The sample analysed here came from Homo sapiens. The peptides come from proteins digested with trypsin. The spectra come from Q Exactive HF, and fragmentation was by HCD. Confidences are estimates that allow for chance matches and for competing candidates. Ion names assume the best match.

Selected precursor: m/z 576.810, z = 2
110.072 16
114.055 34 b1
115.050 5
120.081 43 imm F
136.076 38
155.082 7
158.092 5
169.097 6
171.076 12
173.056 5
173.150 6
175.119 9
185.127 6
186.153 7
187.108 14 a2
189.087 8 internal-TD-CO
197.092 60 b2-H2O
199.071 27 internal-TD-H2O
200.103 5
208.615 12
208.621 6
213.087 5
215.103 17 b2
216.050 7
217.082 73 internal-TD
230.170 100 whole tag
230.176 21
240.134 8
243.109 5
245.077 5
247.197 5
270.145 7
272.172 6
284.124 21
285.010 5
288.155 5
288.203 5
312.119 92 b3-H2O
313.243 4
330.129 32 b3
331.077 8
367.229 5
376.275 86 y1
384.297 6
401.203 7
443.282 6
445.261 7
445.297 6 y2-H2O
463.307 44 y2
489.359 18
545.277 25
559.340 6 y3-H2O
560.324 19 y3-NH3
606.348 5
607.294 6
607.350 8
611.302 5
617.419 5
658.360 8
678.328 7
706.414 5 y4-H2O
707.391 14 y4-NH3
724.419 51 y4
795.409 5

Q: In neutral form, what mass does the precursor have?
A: That works out to 1151.605 Da: (m/z − 1.00728) × 2.

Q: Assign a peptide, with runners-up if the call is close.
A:
* (+42.01)-ATDVFNSK(+229.16) | high

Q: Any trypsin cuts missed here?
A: It has none.

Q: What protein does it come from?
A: Tumor necrosis factor alpha-induced protein 8 (TNFAIP8, O95379), residues 12 to 19.

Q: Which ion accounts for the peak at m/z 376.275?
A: At m/z 376.275: y1, corresponding to the last residue (K), charge 1+.

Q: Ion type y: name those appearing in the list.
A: y1, y2 and y4.